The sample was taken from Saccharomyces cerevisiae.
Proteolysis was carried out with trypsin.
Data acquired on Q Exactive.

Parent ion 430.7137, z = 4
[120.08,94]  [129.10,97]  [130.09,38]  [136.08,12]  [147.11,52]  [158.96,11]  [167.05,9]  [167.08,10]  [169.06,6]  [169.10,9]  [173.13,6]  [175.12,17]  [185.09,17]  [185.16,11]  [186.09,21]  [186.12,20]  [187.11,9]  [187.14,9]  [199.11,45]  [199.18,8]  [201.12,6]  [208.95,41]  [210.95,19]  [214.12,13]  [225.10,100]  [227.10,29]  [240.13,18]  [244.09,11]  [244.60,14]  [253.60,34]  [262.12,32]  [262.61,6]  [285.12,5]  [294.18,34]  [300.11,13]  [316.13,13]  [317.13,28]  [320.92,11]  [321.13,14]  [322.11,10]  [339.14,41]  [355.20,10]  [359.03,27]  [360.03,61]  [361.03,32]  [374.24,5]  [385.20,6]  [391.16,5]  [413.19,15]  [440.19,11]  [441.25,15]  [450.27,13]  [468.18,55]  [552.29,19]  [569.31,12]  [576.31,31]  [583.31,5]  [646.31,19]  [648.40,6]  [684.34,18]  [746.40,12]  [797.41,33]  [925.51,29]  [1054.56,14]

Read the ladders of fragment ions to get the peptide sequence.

Precursor m/z 430.7137 at 4+ works out to 1718.826 Da neutral mass.

y ladder as read from the C-terminus, with water plus a proton (19.018) as the base:
y1 147.11: +128.09 = K
y2 294.18: +147.07 = F
y3 441.25: +147.07 = F
y4 569.31: +128.06 = Q
y5 684.34: +115.03 = D
y6 797.41: +113.07 = L/I
y7 925.51: +128.10 = K
y8 1054.56: +129.05 = E
End of the y ladder to MH+: 665.27 = an unresolved gap

b ions read from the N-terminal end; the starting point is a proton (1.007):
b2 225.10: +224.09 = a mass that would fit H + S
b3 339.14: +114.04 = N
b4 468.18: +129.04 = E

b 468.18 plus y 1054.56 differs from the neutral mass plus two protons by 198.10 = a mass that would fit P + T

Combined: [224.09]NE[198.10]EKLDQFFK. These steps give only the mass of each gap. I and L are not distinguished.

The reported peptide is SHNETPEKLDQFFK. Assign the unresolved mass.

224.09 = SH (calculated 224.091)
198.10 = TP (calculated 198.100)
The peptide's calculated mass is 1718.826 Da.

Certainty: 99%
Fragment matches:
225.10  b2
129.10  y1-H2O
120.08  imm. F
468.18  b4
147.11  y1
199.11  TP internal
339.14  b3
130.09  y1-NH3
294.18  y2
797.41  y6
576.31  y9++
925.51  y7
227.10  PE internal
684.34  y5
441.25  y3
321.13  b3-H2O
1054.56  y8
569.31  y4
244.09  NE internal
440.19  a4
355.20  PEK internal
322.11  b3-NH3
583.31  PEKLD internal
391.16  DQF internal
285.12  b5++